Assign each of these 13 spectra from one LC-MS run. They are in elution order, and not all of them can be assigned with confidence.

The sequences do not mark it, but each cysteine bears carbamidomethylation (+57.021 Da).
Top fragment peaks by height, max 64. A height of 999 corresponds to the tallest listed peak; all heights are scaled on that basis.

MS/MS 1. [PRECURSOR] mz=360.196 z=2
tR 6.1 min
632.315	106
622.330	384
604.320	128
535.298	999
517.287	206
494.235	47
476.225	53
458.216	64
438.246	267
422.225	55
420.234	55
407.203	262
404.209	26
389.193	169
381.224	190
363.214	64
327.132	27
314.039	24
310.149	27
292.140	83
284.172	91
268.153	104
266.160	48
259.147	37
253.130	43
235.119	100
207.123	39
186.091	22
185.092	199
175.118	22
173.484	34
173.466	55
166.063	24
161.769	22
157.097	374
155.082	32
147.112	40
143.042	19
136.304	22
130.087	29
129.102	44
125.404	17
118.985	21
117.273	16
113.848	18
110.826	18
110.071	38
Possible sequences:
#1 PSPGPHK, 99%
Molecular formula: C32H50N10O9
Share of listed intensity explained: 73%
Bonds covered: 6 of 6
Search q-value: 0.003
Stretches of unproven order: none
Ion assignments: 147.112 = y1, 284.172 = y2, 381.224 = y3, 438.246 = y4, 535.298 = y5, 268.153 = y5 2+, 622.330 = y6, 185.092 = b2, 129.102 = y1-H2O, 130.087 = y1-NH3, 266.160 = y2-H2O, 363.214 = y3-H2O, 420.234 = y4-H2O, 604.320 = y6-H2O, 157.097 = a2, 155.082 = PG internal, 207.123 = PH-CO internal, 235.119 = PH internal, 292.140 = GPH internal, 389.193 = PGPH internal, 110.071 = immonium H

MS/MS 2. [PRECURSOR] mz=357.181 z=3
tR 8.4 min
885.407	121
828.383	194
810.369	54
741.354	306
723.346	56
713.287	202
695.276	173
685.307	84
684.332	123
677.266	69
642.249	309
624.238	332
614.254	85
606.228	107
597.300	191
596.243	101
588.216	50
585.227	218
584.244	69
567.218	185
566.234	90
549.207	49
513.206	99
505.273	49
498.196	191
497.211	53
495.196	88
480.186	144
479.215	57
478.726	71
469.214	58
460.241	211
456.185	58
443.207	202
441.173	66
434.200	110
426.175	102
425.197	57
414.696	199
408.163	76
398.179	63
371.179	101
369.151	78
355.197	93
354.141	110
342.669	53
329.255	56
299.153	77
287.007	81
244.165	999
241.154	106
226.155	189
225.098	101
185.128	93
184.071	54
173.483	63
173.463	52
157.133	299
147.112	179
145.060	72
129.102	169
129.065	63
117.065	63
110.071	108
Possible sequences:
#1 LAGSGSHSEPK, 99%
Molecular formula: C44H72N14O17
Share of listed intensity explained: 57%
Bonds covered: 9 of 10
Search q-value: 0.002
Stretches of unproven order: S8-E9
Ion assignments: 147.112 = y1, 244.165 = y2, 460.241 = y4, 597.300 = y5, 299.153 = y5 2+, 684.332 = y6, 342.669 = y6 2+, 741.354 = y7, 371.179 = y7 2+, 828.383 = y8, 414.696 = y8 2+, 885.407 = y9, 443.207 = y9 2+, 478.726 = y10 2+, 185.128 = b2, 129.102 = y1-H2O, 226.155 = y2-H2O, 355.197 = y3-H2O, 723.346 = y7-H2O, 810.369 = y8-H2O, 434.200 = y9-H2O 2+, 157.133 = a2, 117.065 = GS-CO internal, 129.065 = AG internal, 145.060 = GS internal, 225.098 = SH internal, 354.141 = HSE internal, 369.151 = SGSH internal, 441.173 = SHSE internal, 110.071 = immonium H

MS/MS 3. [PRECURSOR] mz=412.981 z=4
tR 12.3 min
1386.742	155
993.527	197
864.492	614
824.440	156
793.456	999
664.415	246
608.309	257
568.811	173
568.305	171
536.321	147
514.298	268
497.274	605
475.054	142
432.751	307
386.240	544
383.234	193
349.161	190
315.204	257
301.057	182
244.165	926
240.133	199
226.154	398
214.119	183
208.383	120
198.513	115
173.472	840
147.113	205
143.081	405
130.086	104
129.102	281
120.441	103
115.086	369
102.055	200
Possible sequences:
#1 AAAEKPKPAAAEQAAPK, 99%
Molecular formula: C72H121N21O23
Share of listed intensity explained: 70%
Bonds covered: 10 of 16
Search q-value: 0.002
Stretches of unproven order: E4-P6, K7-P8, A10-E12
Ion assignments: 147.113 = y1, 244.165 = y2, 315.204 = y3, 386.240 = y4, 514.298 = y5, 143.081 = b2, 214.119 = b3, 568.305 = b6, 793.456 = b8, 864.492 = b9, 432.751 = b9 2+, 129.102 = y1-H2O, 130.086 = y1-NH3, 226.154 = y2-H2O, 497.274 = y5-NH3, 115.086 = a2, 240.133 = PAA internal, 536.321 = PKPAAA internal, 102.055 = immonium E

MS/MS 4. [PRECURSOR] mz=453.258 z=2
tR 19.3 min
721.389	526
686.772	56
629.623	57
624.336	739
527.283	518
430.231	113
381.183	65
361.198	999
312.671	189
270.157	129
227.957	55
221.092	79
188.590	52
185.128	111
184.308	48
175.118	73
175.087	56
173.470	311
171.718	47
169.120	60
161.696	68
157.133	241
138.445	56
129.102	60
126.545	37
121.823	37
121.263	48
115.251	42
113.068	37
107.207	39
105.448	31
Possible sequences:
#1 ALPPPPGEK, 99%
Molecular formula: C42H68N10O12
Share of listed intensity explained: 70%
Bonds covered: 4 of 8
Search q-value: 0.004
Stretches of unproven order: A1-L2, P6-K9
Ion assignments: 430.231 = y4, 527.283 = y5, 624.336 = y6, 312.671 = y6 2+, 721.389 = y7, 361.198 = y7 2+, 185.128 = b2, 129.102 = y1-H2O, 157.133 = a2

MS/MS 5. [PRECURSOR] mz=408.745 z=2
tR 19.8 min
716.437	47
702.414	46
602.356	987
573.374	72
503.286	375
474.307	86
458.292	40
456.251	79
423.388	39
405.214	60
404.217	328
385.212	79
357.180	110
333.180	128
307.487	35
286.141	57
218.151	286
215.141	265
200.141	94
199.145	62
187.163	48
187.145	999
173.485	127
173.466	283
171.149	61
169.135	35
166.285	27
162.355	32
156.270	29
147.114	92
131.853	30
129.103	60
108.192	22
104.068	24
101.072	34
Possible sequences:
#1 TLVVADAK, 99%
Molecular formula: C36H65N9O12
Share of listed intensity explained: 77%
Bonds covered: 6 of 7
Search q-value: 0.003
Stretches of unproven order: T1-L2
Ion assignments: 147.114 = y1, 218.151 = y2, 333.180 = y3, 404.217 = y4, 503.286 = y5, 602.356 = y6, 215.141 = b2, 129.103 = y1-H2O, 200.141 = y2-H2O, 187.145 = a2, 171.149 = VV-CO internal, 199.145 = VV internal, 286.141 = VAD internal, 357.180 = VADA internal, 385.212 = VVAD internal

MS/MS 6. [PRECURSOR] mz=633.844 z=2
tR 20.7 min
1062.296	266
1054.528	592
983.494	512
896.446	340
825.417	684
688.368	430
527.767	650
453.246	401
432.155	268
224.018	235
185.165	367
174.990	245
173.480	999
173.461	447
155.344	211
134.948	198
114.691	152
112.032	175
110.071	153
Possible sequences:
#1 VLASAHSSELPR, 90%
Molecular formula: C54H91N17O18
Share of listed intensity explained: 51%
Bonds covered: 5 of 11
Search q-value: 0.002
Stretches of unproven order: V1-L2, S7-R12
Ion assignments: 688.368 = y6, 825.417 = y7, 896.446 = y8, 983.494 = y9, 1054.528 = y10, 527.767 = y10 2+, 185.165 = a2, 110.071 = immonium H

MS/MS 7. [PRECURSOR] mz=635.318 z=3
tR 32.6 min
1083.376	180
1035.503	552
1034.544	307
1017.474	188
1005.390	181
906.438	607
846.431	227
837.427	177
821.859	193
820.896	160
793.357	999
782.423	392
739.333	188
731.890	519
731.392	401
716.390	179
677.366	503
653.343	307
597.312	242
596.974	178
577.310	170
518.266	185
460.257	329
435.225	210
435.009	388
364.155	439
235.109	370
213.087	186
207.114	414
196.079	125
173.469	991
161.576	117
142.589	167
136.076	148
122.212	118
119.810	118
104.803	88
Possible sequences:
#1 DPETGVASIN[+0.9840]NKPEYIR, 80%
#2 DPETGVASINN[+0.9840]KPEYIR, 10%
Positional isomers that this scan does not fully resolve.
Ion assignments for the first candidate: 677.366 = y5, 460.257 = y7 2+, 1034.544 = y8, 653.343 = y11 2+, 731.392 = y13 2+, 846.431 = y15 2+, 596.974 = y16 3+, 213.087 = b2, 837.427 = y15-H2O 2+, 739.333 = b8-H2O, 518.266 = KPEY internal, 136.076 = immonium Y, 597.312 = y16 3+ M+1, 731.890 = y13 2+ M+1

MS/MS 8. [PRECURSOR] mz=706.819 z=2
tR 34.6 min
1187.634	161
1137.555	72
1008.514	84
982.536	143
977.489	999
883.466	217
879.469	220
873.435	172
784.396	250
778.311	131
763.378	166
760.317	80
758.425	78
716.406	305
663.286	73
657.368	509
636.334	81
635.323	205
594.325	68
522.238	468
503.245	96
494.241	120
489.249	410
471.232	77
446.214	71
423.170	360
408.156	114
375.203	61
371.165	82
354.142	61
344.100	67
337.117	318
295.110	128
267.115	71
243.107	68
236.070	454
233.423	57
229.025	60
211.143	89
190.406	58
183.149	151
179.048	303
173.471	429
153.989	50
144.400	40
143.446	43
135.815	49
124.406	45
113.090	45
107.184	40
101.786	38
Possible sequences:
#1 M[+15.9949]FQVIQNQATGC, 99%
Molecular formula: C58H93N17O20S2
Share of listed intensity explained: 35%
Bonds covered: 9 of 11
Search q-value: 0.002
Stretches of unproven order: M1-F2, N7-Q8
Ion assignments: 179.048 = y1, 236.070 = y2, 337.117 = y3, 408.156 = y4, 778.311 = y7, 295.110 = b2, 423.170 = b3, 522.238 = b4, 635.323 = b5, 763.378 = b6, 267.115 = a2, 494.241 = a4, 371.165 = QNQ internal, 375.203 = FQV internal

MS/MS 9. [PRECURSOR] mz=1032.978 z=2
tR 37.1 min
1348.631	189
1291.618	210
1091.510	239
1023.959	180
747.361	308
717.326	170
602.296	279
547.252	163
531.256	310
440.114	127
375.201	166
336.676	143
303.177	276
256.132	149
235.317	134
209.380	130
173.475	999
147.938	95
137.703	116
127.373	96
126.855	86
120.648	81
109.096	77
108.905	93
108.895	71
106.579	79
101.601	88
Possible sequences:
#1 SPAFQAN[+0.9840]GSINTESIEDQR, 90%
Molecular formula: C85H133N25O35
Share of listed intensity explained: 49%
Bonds covered: 9 of 18
Stretches of unproven order: S1-A3, F4-Q5, S9-I10, N11-E13, S14-I15, E16-D17, Q18-R19
Ion assignments: 303.177 = y2, 547.252 = y4, 747.361 = y6, 1091.510 = y9, 1291.618 = y11, 1348.631 = y12, 256.132 = b3, 531.256 = b5, 602.296 = b6, 717.326 = b7, 1023.959 = parent-H2O 2+

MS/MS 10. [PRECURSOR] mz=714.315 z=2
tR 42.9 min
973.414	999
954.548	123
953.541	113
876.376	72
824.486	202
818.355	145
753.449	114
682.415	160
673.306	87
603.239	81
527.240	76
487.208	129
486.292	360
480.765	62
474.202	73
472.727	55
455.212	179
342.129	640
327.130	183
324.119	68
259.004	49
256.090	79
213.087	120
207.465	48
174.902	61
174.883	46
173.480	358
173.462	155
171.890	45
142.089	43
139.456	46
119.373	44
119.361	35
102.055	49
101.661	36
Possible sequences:
#1 DPELPYGEWNAH, 85%
Molecular formula: C65H86N16O21
Share of listed intensity explained: 45%
Bonds covered: 5 of 11
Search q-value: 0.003
Stretches of unproven order: D1-P2, Y6-E8, W9-H12
Ion assignments: 527.240 = y4, 876.376 = y7, 973.414 = y8, 487.208 = y8 2+, 213.087 = b2, 342.129 = b3, 455.212 = b4, 324.119 = b3-H2O, 102.055 = immonium E

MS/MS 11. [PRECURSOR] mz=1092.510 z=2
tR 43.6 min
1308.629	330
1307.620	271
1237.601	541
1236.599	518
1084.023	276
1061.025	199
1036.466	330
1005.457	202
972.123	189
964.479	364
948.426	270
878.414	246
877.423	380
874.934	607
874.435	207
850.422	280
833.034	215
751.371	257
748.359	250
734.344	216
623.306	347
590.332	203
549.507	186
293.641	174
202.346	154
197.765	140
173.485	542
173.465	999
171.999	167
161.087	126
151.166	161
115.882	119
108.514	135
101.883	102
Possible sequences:
#1 IGN[+0.9840]SLFDEAGSQNVQSM[+15.9949]IEK, 80%
Ion assignments: 623.306 = y5, 751.371 = y6, 850.422 = y7, 964.479 = y8, 1236.599 = y11, 1307.620 = y12, 748.359 = b7, 948.426 = b9, 1005.457 = b10, 734.344 = y6-NH3, 1237.601 = y11 M+1, 1308.629 = y12 M+1

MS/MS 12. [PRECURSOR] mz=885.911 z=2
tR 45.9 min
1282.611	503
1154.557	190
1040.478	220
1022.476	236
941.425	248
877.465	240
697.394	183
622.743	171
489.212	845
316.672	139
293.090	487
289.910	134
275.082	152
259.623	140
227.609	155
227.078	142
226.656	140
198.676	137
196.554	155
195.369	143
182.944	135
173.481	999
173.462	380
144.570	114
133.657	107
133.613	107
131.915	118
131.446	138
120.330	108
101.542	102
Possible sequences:
#1 GSIHACLDSVIEPVNC, 90%
Molecular formula: C73H119N21O26S2
Share of listed intensity explained: 38%
Bonds covered: 4 of 15
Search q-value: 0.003
Stretches of unproven order: G1-S9, I11-E12, P13-V14, N15-C16
Ion assignments: 293.090 = y2, 489.212 = y4, 941.425 = b9, 1040.478 = b10, 1282.611 = b12, 275.082 = y2-H2O, 1022.476 = b10-H2O

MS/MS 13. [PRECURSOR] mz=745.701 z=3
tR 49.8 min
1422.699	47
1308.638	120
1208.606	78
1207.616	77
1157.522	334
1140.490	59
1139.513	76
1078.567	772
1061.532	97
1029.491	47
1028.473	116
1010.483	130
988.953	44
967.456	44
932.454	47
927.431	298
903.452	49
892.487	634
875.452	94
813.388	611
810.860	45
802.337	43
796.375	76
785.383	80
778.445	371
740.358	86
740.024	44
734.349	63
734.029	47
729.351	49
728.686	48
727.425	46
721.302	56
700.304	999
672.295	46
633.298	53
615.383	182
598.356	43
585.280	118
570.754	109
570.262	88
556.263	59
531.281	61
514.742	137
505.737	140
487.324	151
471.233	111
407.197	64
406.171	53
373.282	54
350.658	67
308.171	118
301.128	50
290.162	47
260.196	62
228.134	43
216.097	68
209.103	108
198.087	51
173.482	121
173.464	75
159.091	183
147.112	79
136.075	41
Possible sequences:
#1 HAVYNDINTEWNYQNLLK, 99%
Molecular formula: C101H147N27O31
Share of listed intensity explained: 86%
Bonds covered: 16 of 17
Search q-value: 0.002
Stretches of unproven order: H1-A2
Ion assignments: 147.112 = y1, 260.196 = y2, 373.282 = y3, 487.324 = y4, 615.383 = y5, 778.445 = y6, 892.487 = y7, 1078.567 = y8, 1207.616 = y9, 1308.638 = y10, 1422.699 = y11, 209.103 = b2, 308.171 = b3, 471.233 = b4, 585.280 = b5, 700.304 = b6, 350.658 = b6 2+, 813.388 = b7, 407.197 = b7 2+, 927.431 = b8, 1028.473 = b9, 514.742 = b9 2+, 1157.522 = b10, 672.295 = b11 2+, 810.860 = b13 2+, 598.356 = y5-NH3, 875.452 = y7-NH3, 1061.532 = y8-NH3, 531.281 = y8-NH3 2+, 290.162 = b3-H2O, 505.737 = b9-H2O 2+, 1139.513 = b10-H2O, 1140.490 = b10-NH3, 570.262 = b10-H2O 2+, 570.754 = b10-NH3 2+, 802.337 = b13-NH3 2+, 740.024 = parent-NH3 3+, 198.087 = NT-H2O internal, 216.097 = NT internal, 228.134 = IN internal, 301.128 = WN internal, 406.171 = NYQ internal, 136.075 = immonium Y, 159.091 = immonium W, 740.358 = parent-NH3 3+ M+1

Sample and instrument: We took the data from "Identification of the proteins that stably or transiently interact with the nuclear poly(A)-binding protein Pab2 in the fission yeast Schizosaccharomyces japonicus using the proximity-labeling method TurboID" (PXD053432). Derived from Schizosaccharomyces japonicus. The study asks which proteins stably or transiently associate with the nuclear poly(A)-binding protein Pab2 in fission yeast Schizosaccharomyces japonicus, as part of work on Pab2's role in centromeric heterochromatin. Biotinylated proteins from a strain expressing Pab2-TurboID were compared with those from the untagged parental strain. Recorded for this sample: material: vegetative cells; genotype: parental strain (untagged); treatment: no bait (parental control); extract: streptavidin enrichment of biotinylated proteins. Digestion protease: trypsin. Mass spectrometer: Orbitrap Fusion. Fragmentation method: HCD.